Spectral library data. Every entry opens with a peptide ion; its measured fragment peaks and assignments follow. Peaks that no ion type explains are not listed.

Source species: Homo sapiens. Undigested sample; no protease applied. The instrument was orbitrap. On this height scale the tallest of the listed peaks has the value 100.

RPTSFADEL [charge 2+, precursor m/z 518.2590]
[
120.081   17% Imm-F
132.102   27% y1
159.076   3% int. AD-28
187.071   5% int. AD
217.082   7% int. DE-28
237.134   2% b2-17
243.134   13% y2-18
245.077   6% int. DE
254.161   4% b2
414.246   2% a4
424.230   3% b4-18
442.241   13% b4
561.314   15% a5
589.309   28% b5
632.350   19% a6
660.347   17% b6
757.362   5% b7-18
758.347   13% b7-17
775.373   100% b7
876.421   17% a8
886.405   3% b8-18
904.415   19% b8
]
Estimated confidence: firm

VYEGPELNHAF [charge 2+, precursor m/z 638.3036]
[
110.071   32% Imm-H
120.081   36% Imm-F
136.076   100% Imm-Y
166.086   7% y1
199.108   3% int. PE-28
209.103   8% int. HA
227.103   8% int. PE
235.144   52% a2
237.124   3% y2
252.109   10% int. NH
263.139   14% b2
265.119   10% int. YE-28
284.124   4% int. EGP
293.114   4% int. YE
323.147   6% int. NHA
350.135   3% int. YEG
365.193   4% int. LNH
374.182   12% y3
454.229   2% int. PELN
488.225   6% y4
591.288   4% int. PELNH
601.307   5% y5
662.323   3% int. PELNHA
730.352   4% y6
827.405   5% y7
867.401   3% y8-17
884.424   11% y8
995.455   5% y9-18
1013.467   5% y9
]
Estimated confidence: firm